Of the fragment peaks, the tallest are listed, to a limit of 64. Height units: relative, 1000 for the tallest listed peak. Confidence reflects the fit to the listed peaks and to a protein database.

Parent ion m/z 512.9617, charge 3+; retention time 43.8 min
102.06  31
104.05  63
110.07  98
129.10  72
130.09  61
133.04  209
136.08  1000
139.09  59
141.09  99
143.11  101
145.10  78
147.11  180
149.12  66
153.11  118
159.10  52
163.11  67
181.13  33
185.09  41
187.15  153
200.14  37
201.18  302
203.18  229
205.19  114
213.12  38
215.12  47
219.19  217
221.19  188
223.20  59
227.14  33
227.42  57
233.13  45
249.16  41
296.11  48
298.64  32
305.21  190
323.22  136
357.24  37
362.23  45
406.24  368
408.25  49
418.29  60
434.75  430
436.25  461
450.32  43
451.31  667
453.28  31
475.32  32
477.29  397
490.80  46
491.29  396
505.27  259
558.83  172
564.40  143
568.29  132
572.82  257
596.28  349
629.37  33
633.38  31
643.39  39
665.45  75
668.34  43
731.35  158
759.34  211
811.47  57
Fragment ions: 451.31 is y1, 564.40 is y2, 665.45 is y3, 436.25 is b1, 596.28 is b2, 759.34 is b3, 408.25 is a1, 568.29 is a2, 731.35 is a3, 104.05 is M immonium, 133.04 is C(cam) immonium, 136.08 is Y immonium, 305.21 is tag ion
Putative peptide: [+304.2054]-MC[+57.0215]YLTIK[+304.2054] (prob. 0.95)
Modified residues: an iTRAQ 8-plex tag on the N-terminus, carbamidomethylation on C2 and an iTRAQ 8-plex tag on K7 | Explained intensity: 39% | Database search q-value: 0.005 | Precursor neutral mass: 1535.863 Da | Residues the ladder does not order: none

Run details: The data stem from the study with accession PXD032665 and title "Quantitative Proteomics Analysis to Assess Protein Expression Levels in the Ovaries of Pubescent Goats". This one is from Capra hircus. Conditions of this sample: strain: Anhui white goat; material: ovary; itraq mix: prepubertal and pubertal ovaries. The digest was prepared with trypsin. MS instrument: Q Exactive HF.